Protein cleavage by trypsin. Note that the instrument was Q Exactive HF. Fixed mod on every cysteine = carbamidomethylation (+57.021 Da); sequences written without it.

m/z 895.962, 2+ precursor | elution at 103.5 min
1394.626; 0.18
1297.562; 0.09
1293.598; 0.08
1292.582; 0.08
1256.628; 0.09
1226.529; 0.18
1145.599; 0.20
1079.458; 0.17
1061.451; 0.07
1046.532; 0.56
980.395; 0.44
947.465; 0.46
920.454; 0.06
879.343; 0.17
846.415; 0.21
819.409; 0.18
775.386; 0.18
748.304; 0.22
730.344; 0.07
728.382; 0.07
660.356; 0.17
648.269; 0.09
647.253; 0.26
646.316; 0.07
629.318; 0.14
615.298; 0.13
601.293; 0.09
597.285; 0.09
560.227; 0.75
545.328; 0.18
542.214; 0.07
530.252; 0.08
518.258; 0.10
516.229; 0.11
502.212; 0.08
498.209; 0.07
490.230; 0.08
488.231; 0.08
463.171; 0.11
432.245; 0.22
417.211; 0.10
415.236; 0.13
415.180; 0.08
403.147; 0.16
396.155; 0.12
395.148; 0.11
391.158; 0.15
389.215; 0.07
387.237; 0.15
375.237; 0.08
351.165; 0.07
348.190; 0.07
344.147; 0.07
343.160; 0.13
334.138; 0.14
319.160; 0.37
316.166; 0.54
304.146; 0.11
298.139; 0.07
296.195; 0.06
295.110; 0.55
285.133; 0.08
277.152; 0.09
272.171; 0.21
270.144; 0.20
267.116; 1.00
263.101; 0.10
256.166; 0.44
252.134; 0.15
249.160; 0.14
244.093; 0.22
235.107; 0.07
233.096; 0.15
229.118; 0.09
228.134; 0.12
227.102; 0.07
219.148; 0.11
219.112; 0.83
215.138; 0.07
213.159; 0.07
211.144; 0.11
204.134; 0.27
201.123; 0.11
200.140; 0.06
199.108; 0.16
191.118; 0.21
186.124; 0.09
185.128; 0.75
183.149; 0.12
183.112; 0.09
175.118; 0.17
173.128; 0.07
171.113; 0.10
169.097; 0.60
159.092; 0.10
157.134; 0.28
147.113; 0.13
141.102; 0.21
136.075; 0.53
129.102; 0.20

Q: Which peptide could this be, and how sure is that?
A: LAAFDQVVTADDLIDGK
How sure: 0.99

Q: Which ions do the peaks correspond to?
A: b2 185.128; y10 1046.532; y9 947.465; b3 256.166; y3 319.160; a2 157.134; y2 204.134; y4 432.245; y8 846.415; y11 1145.599; y1-H2O 129.102; y5 545.328; y7 775.386; y6 660.356; int. TADD 403.147; int. FDQ 391.158; int. AFD 334.138; int. DQV 343.160; y1 147.113; b5 518.258; y2-H2O 186.124; y12-NH3 1256.628; int. FDQV 490.230; int. ADDL 415.180; b6 646.316; int. DDL 344.147

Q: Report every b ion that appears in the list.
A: b2, b3, b5 and b6.

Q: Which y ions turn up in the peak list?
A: y1, y2, y3, y4, y5, y6, y7, y8, y9, y10 and y11.

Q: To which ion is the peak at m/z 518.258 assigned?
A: That peak, m/z 518.258, is b5: the first 5 residues (LAAFD), charge 1+.